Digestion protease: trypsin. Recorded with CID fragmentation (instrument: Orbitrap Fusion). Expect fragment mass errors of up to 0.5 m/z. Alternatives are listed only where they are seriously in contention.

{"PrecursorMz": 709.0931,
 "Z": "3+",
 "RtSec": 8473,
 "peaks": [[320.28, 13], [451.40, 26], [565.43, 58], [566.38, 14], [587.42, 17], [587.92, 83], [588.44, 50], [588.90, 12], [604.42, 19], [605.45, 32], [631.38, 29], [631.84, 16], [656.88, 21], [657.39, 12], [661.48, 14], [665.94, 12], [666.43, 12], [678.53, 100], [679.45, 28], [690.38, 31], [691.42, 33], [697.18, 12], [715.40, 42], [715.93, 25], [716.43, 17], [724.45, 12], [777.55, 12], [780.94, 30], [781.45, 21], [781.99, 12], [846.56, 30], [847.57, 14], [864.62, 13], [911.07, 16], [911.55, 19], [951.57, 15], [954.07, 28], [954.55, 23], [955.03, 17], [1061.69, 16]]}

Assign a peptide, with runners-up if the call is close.
1. (itraq8)-DLTLVSQLSSVINK(itraq8)	99%

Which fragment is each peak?
451.40 [y1+], 565.43 [y2+], 566.38 [y2+ isotope], 587.92 [b8++], 631.38 [b9++], 661.48 [y3-NH3+], 665.94 [b10-H2O++], 678.53 [y3+], 679.45 [y3+ isotope], 690.38 [y10++], 715.40 [b11-H2O++], 724.45 [b11++], 777.55 [y4+], 780.94 [b12++], 846.56 [b5+], 864.62 [y5+], 951.57 [y6+], 1061.69 [b7+]

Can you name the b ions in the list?
b5, b7, b8, b9, b11 and b12.